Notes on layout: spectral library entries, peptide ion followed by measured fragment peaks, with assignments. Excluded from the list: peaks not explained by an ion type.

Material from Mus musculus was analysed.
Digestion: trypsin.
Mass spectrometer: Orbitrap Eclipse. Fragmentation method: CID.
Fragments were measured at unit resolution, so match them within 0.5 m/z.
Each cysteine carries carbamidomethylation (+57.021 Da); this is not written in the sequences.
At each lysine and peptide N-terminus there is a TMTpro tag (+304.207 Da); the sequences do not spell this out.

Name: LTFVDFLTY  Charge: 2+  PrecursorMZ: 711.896
283.11 24 y2
525.39 7 y4-18
703.03 100 precursor-18^2
765.57 8 b4
880.52 16 b5
1027.66 31 b6
1140.76 64 b7
1141.66 8 b7 M+1
Estimated confidence: secure

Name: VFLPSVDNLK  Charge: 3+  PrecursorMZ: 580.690
397.29 3 y4^2
404.39 2 b1
451.47 78 y1
465.39 20 b6-18^2
474.35 9 b6^2
530.19 10 y7-18^2
538.89 7 y7^2
551.53 3 b2
564.53 10 y2
588.99 7 b8^2
645.54 100 b9^2
664.56 30 b3
678.55 5 y3
761.58 4 b4
776.64 12 y4-17
830.55 4 b5-18
848.61 5 b5
1062.65 2 b7
Estimated confidence: secure